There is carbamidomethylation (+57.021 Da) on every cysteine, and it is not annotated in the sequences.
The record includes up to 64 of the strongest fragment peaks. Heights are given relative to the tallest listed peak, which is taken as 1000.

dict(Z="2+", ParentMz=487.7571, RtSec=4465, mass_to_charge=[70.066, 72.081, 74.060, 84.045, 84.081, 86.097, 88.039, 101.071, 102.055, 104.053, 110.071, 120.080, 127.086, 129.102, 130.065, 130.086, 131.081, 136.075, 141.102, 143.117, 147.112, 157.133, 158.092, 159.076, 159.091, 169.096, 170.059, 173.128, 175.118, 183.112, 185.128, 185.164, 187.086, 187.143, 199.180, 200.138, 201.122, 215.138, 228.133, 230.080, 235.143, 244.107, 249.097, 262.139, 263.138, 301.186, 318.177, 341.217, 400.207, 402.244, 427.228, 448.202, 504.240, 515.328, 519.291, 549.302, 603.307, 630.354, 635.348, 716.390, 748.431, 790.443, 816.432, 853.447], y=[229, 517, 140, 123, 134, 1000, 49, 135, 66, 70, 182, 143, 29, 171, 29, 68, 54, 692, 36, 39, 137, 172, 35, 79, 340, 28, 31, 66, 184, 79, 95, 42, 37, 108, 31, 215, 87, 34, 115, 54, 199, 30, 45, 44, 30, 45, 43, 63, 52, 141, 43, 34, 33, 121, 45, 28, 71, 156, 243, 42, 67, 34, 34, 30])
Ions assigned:
86.097 imm L/I
72.081 imm V
159.091 imm W
175.118 y1
630.354 y6
402.244 y4
74.060 a1
515.328 y5
228.133 internal-GVA
159.076 b2
341.217 internal-LGVA
131.081 a2
400.207 y7-NH3 2+
88.039 imm D
158.092 y1-NH3
816.432 y7
Match: TGWDLGVAR (99%)
Mods: none
Theoretical neutral mass: 973.4981 Da
Precursor error: +1.6 ppm
Measured neutral mass: 973.500 Da
Stretches of unproven order: T1-G2, G6-A8

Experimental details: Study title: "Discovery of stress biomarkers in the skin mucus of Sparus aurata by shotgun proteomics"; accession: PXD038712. Material from Sparus aurata was analysed. Gilthead seabream were exposed to mild and more intense levels of different stressors (overcrowding, repeated net-handling, hypoxia) in triplicate tanks, with four fish per tank sampled. Skin mucus proteomes were profiled by shotgun proteomics to find minimally invasive stress biomarkers and stress-related pathway changes. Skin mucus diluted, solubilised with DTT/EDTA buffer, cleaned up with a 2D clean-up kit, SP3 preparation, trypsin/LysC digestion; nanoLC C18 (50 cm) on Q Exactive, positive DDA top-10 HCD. Experimental condition: material: skin mucus; treatment: hypoxia. The digest was prepared with trypsin. The data come from Q Exactive.